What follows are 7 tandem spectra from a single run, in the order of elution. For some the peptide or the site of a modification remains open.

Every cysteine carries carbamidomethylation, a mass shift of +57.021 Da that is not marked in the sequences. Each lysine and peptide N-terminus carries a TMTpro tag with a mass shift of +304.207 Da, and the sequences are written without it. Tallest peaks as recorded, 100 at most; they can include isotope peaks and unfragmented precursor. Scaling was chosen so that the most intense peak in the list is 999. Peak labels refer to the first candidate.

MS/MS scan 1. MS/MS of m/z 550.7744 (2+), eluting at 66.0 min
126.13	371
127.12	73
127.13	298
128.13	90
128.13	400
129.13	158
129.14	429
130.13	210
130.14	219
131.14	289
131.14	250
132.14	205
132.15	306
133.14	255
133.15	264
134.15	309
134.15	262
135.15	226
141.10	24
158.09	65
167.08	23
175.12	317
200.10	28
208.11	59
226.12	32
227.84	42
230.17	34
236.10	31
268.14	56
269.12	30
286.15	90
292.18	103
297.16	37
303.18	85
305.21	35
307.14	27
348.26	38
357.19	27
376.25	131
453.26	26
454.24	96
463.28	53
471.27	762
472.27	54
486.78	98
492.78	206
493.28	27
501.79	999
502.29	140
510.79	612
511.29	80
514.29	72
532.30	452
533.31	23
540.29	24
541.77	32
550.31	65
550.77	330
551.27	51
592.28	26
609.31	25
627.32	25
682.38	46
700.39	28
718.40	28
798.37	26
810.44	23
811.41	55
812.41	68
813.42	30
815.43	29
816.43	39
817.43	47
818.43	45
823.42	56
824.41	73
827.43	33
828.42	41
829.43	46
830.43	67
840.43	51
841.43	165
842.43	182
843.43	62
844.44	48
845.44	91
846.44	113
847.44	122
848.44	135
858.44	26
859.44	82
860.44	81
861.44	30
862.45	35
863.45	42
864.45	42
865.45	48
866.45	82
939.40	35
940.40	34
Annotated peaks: 126.13: reporter; 127.12: reporter; 127.13: reporter; 128.13: reporter; 128.13: reporter; 129.13: reporter; 129.14: reporter; 130.13: reporter; 130.14: reporter; 131.14: reporter; 131.14: reporter; 132.14: reporter; 132.15: reporter; 133.14: reporter; 133.15: reporter; 134.15: reporter; 134.15: reporter; 135.15: reporter; 158.09: y1-NH3; 175.12: y1; 200.10: int. AQ; 286.15: y2-NH3; 297.16: int. PAQ; 303.18: y2; 305.21: whole tag; 348.26: a1; 357.19: y3-NH3; 376.25: b1; 453.26: y4-H2O; 454.24: y4-NH3; 463.28: b2; 471.27: y4; 472.27: y4 iso1; 501.79: prec-H3PO4^2+; 502.29: prec-H3PO4^2+ iso1; 532.30: b3-H3PO4; 533.31: b3-H3PO4 iso1; 540.29: y5-H3PO4; 541.77: prec-H2O^2+; 550.77: prec^2+; 551.27: prec^2+ iso1; 627.32: y6-H3PO4; 700.39: b5-H3PO4; 798.37: b5
Plausible peptides: {"ASS(ph)PAQR": "99%"}
Modifications: phosphorylation on S3
Precursor mass error: -0.5 ppm

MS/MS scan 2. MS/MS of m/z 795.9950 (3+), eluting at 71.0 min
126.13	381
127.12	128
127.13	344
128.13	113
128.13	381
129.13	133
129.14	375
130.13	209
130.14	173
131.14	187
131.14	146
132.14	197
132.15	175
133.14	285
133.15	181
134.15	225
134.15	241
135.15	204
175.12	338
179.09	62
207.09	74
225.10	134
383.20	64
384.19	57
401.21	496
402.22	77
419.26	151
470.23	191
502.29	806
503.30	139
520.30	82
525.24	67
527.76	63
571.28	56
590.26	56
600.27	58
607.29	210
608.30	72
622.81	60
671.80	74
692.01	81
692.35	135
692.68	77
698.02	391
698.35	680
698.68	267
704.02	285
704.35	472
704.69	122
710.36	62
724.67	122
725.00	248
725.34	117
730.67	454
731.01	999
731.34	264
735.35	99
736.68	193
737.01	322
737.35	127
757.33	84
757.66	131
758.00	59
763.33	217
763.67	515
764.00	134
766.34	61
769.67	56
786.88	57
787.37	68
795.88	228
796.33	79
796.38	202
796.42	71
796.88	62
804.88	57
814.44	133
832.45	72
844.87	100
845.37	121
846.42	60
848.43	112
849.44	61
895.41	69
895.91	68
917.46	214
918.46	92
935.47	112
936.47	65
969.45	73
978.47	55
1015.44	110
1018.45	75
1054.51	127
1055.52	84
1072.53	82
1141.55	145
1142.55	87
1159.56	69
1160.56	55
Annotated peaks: none made
Plausible peptides: unidentified

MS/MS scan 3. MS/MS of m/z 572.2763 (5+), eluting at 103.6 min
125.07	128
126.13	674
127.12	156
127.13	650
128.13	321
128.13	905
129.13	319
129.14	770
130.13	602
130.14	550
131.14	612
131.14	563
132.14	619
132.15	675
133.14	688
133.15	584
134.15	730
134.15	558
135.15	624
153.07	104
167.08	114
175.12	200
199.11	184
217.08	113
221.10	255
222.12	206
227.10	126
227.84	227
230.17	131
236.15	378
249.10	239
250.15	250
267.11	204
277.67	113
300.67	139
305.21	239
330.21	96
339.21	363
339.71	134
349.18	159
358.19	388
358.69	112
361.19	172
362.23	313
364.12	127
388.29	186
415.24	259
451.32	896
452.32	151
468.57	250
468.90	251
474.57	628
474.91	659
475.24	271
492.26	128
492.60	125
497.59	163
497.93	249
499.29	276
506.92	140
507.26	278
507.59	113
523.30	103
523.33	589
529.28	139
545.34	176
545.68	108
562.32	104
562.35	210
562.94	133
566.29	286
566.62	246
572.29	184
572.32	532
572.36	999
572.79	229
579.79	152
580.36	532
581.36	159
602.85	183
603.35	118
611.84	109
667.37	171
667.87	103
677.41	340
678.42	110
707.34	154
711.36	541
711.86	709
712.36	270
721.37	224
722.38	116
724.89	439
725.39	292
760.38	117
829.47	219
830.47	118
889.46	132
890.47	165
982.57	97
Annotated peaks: 126.13: reporter; 127.12: reporter; 127.13: reporter; 128.13: reporter; 128.13: reporter; 129.13: reporter; 129.14: reporter; 130.13: reporter; 130.14: reporter; 131.14: reporter; 131.14: reporter; 132.14: reporter; 132.15: reporter; 133.14: reporter; 133.15: reporter; 134.15: reporter; 134.15: reporter; 135.15: reporter; 250.15: b2^2+; 300.67: b3^2+; 305.21: whole tag; 330.21: y3-H2O^2+; 339.21: y3^2+; 339.71: y3^2+ iso1; 349.18: b4-H2O^2+; 358.19: b4^2+; 358.69: b4^2+ iso1; 362.23: b1; 451.32: y1; 452.32: y1 iso1; 499.29: b2; 523.30: y7-H3PO4^2+; 562.35: y2-H2O; 579.79: b8^2+; 580.36: y2; 581.36: y2 iso1; 677.41: y3; 678.42: y3 iso1; 711.36: b11-H3PO4^2+; 711.86: b11-H3PO4^2+ iso1; 712.36: b11-H3PO4^2+ iso2
Plausible peptides: {"GHTDTEGRPPS(ph)PPPTST(ph)PEK selected as M+1": "60%", "GHTDTEGRPPS(ph)PPPTS(ph)TPEK selected as M+1": "15%", "GHTDTEGRPPS(ph)PPPT(ph)STPEK selected as M+1": "10%"}
The fragments leave the site open.

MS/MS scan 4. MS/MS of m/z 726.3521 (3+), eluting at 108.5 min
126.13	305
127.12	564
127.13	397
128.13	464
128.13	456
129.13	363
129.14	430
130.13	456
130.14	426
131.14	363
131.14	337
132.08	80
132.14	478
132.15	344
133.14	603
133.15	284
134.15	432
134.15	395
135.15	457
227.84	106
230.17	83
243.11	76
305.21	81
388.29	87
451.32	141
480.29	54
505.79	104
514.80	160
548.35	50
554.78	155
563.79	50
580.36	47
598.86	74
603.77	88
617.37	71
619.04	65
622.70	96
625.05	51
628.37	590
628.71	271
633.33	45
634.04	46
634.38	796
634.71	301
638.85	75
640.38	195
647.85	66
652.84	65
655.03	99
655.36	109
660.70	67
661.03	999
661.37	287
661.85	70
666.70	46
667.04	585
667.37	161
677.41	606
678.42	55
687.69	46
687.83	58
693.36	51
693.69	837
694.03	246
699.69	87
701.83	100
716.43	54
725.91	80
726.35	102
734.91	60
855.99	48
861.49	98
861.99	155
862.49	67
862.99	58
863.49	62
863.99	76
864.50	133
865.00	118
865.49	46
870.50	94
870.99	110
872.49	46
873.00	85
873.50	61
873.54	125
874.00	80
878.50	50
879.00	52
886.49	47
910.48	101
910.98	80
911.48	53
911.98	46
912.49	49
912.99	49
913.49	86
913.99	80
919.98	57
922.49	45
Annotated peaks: 126.13: reporter; 127.12: reporter; 127.13: reporter; 128.13: reporter; 128.13: reporter; 129.13: reporter; 129.14: reporter; 130.13: reporter; 130.14: reporter; 131.14: reporter; 131.14: reporter; 132.14: reporter; 132.15: reporter; 133.14: reporter; 133.15: reporter; 134.15: reporter; 134.15: reporter; 135.15: reporter; 305.21: whole tag; 451.32: y1; 548.35: b2; 580.36: y2; 603.77: b7-H3PO4^2+; 617.37: b3-H3PO4; 633.33: y8-H3PO4^2+; 677.41: y3; 678.42: y3 iso1; 693.69: prec-H3PO4^3+; 694.03: prec-H3PO4^3+ iso1; 701.83: b9-H3PO4^2+; 716.43: b4-H3PO4; 726.35: prec^3+; 873.54: y5
Plausible peptides: {"SRS(ph)VS(ph)RS(ph)PVPEK": "85%", "S(ph)RSVS(ph)RS(ph)PVPEK": "15%"}
The fragments leave the site open.
Modifications: phosphorylation on S3, phosphorylation on S5 and phosphorylation on S7
Precursor mass error: +0.2 ppm

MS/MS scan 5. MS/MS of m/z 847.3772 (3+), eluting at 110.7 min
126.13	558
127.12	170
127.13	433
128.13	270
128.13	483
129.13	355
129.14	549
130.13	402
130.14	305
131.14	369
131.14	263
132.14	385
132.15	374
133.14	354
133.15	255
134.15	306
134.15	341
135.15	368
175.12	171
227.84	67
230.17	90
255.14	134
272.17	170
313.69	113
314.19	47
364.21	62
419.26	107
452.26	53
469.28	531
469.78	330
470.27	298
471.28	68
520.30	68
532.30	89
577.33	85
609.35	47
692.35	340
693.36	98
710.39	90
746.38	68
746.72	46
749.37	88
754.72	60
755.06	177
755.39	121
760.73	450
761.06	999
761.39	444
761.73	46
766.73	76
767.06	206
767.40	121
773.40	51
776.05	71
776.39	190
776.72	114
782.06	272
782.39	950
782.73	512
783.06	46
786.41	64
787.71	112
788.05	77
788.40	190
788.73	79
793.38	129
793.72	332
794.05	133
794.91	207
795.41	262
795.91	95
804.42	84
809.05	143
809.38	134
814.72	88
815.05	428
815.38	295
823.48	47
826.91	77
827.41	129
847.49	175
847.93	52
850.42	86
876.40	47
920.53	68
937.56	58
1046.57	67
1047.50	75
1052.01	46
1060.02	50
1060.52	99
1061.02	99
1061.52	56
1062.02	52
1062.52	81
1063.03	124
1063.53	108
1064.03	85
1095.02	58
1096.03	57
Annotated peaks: 126.13: reporter; 127.12: reporter; 127.13: reporter; 128.13: reporter; 128.13: reporter; 129.13: reporter; 129.14: reporter; 130.13: reporter; 130.14: reporter; 131.14: reporter; 131.14: reporter; 132.14: reporter; 132.15: reporter; 133.14: reporter; 133.15: reporter; 134.15: reporter; 134.15: reporter; 135.15: reporter; 175.12: y1; 255.14: y2-NH3; 272.17: y2; 313.69: y5^2+; 314.19: y5^2+ iso1; 364.21: y6^2+; 419.26: b1; 452.26: y4-H2O; 469.28: y8^2+; 469.78: y8^2+ iso1; 470.27: y4; 471.28: y4 iso1; 520.30: b2; 532.30: y10-H2O^2+; 577.33: b3; 609.35: y5-NH3; 692.35: b4; 693.36: b4 iso1; 710.39: y6-NH3; 749.37: b5; 814.72: prec-H3PO4^3+; 823.48: y7-NH3; 920.53: y8-NH3; 937.56: y8
Plausible peptides: {"NTGN(deam)GT(ph)QS(ph)SM(ox)GSPLTRPTPR": "90%"}
Modifications: deamidation on N4, phosphorylation on T6, phosphorylation on S8 and oxidation on M10
Precursor mass error: -0.1 ppm

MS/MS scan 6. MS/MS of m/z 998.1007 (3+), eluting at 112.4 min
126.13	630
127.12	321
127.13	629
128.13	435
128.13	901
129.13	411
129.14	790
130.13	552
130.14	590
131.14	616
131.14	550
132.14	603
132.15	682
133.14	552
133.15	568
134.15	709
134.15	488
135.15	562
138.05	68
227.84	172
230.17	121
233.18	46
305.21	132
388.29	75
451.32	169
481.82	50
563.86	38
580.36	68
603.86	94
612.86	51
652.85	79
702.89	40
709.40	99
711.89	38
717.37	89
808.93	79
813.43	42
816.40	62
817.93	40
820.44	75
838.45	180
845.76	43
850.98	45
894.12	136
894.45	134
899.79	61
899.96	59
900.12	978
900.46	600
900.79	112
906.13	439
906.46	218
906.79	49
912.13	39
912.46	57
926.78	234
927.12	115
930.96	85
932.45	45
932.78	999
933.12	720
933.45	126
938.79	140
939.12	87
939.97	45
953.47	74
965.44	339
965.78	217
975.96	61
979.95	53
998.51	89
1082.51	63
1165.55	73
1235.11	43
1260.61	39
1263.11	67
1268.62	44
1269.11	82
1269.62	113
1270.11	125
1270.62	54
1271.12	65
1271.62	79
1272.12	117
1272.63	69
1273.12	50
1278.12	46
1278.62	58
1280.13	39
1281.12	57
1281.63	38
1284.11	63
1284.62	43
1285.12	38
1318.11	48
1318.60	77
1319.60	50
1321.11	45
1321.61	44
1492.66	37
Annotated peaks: 126.13: reporter; 127.12: reporter; 127.13: reporter; 128.13: reporter; 128.13: reporter; 129.13: reporter; 129.14: reporter; 130.13: reporter; 130.14: reporter; 131.14: reporter; 131.14: reporter; 132.14: reporter; 132.15: reporter; 133.14: reporter; 133.15: reporter; 134.15: reporter; 134.15: reporter; 135.15: reporter; 305.21: whole tag; 451.32: y1; 481.82: b3-H3PO4^2+; 580.36: y2; 603.86: b5-H3PO4^2+; 652.85: b5^2+; 709.40: y3; 717.37: b6^2+; 816.40: b8-H3PO4^2+; 820.44: y4-H2O; 838.45: y4; 953.47: y5; 965.44: prec-H3PO4^3+; 965.78: prec-H3PO4^3+ iso1; 1082.51: y6; 1165.55: y7-H3PO4
Plausible peptides: {"KRS(ph)EDES(ph)ET(ph)EDEEEK": "99%"}
Modifications: phosphorylation on S3, phosphorylation on S7 and phosphorylation on T9
Precursor mass error: -1.8 ppm

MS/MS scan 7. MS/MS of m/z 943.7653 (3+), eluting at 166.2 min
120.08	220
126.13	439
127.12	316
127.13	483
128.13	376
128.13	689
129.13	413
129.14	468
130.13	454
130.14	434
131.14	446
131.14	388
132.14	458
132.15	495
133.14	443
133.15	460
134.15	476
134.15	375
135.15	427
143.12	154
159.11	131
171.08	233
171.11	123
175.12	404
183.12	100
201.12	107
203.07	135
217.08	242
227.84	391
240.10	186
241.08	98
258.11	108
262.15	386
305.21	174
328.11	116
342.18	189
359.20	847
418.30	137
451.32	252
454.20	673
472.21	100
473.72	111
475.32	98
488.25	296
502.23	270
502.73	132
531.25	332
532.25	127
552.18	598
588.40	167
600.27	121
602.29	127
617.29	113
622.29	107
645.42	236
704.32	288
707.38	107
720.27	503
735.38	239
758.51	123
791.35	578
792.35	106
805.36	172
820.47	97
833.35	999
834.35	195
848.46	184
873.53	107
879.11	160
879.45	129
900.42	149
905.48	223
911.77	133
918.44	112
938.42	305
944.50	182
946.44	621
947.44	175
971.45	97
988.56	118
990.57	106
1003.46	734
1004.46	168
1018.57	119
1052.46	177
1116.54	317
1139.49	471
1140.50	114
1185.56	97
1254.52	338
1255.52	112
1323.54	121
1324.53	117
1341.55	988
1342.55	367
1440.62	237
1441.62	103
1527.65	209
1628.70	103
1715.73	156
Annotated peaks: 126.13: reporter; 127.12: reporter; 127.13: reporter; 128.13: reporter; 128.13: reporter; 129.13: reporter; 129.14: reporter; 130.13: reporter; 130.14: reporter; 131.14: reporter; 131.14: reporter; 132.14: reporter; 132.15: reporter; 133.14: reporter; 133.15: reporter; 134.15: reporter; 134.15: reporter; 135.15: reporter; 175.12: y1; 262.15: y2; 305.21: whole tag; 418.30: b1; 475.32: b2; 531.25: y5; 532.25: y5 iso1; 588.40: b3; 600.27: y6-H3PO4; 645.42: b4; 758.51: b5; 873.53: b6; 900.42: y9-H3PO4; 971.45: y10-H3PO4; 988.56: b7
Plausible peptides: {"LGLGLDDESNNQQAAATQS(ph)PGDSR selected as M+1": "90%"}
Modifications: phosphorylation on S19

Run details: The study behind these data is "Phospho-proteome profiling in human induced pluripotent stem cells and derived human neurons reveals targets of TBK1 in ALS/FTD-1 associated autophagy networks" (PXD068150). Taxon: Homo sapiens. Digestion was done with trypsin. MS/MS fragmentation: HCD.